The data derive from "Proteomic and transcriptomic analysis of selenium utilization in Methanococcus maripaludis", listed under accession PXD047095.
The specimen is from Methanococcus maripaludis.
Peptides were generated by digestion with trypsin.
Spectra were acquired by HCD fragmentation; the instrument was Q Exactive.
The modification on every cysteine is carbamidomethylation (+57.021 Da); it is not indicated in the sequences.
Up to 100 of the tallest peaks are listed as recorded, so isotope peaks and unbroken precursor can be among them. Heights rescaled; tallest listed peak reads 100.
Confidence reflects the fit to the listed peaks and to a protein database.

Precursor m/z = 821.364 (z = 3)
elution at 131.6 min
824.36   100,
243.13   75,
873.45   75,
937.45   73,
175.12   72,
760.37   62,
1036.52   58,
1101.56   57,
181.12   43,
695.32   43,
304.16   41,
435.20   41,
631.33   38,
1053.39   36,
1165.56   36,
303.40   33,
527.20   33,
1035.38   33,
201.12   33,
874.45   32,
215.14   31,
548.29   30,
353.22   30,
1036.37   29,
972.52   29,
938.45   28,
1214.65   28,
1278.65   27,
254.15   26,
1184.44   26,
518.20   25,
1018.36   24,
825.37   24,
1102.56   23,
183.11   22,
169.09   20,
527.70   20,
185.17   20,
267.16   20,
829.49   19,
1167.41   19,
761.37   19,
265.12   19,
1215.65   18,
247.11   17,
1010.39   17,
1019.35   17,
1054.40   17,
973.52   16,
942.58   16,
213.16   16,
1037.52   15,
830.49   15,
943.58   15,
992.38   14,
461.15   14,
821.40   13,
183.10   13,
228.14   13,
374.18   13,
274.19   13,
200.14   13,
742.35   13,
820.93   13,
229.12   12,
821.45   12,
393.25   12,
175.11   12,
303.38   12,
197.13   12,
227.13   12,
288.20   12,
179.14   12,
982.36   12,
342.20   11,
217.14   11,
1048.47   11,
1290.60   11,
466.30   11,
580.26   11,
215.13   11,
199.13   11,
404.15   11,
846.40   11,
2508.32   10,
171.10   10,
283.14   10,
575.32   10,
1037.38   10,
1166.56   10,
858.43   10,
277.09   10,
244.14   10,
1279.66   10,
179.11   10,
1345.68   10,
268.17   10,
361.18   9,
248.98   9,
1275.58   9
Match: EYEK[+43.0058]DCNAMLEVLEM[+15.9949]LMER (90%)
Modifications: carbamylation on K4 and oxidation on M15 | Monoisotopic mass: 2461.0634 Da | Matched intensity: 57% | Bonds covered: 12 of 18 | Neutral mass: 2461.070 Da
Matched peaks: 175.12 (y1), 265.12 (a2), 304.16 (y2), 342.20 (internal-LEV), 374.18 (internal-MLE), 404.15 (b3-H2O), 435.20 (y3), 461.15 (internal-DCNA), 518.20 (b8-H2O++), 527.20 (b8++), 527.70 (b8++ iso1), 548.29 (y4), 631.33 (y5-CH4SO), 695.32 (y5), 760.37 (y6-CH4SO), 761.37 (y6-CH4SO iso1), 824.36 (y6), 825.37 (y6 iso1), 873.45 (y7-CH4SO), 874.45 (y7-CH4SO iso1), 937.45 (y7), 938.45 (y7 iso1), 972.52 (y8-CH4SO), 973.52 (y8-CH4SO iso1), 982.36 (b7), 1035.38 (b8-H2O), 1036.52 (y8), 1037.52 (y8 iso1), 1053.39 (b8), 1054.40 (b8 iso1), 1101.56 (y9-CH4SO), 1102.56 (y9-CH4SO iso1), 1165.56 (y9), 1166.56 (y9 iso1), 1167.41 (b9-NH3), 1184.44 (b9), 1214.65 (y10-CH4SO), 1215.65 (y10-CH4SO iso1), 1278.65 (y10), 1279.66 (y10 iso1), 1345.68 (y11-CH4SO)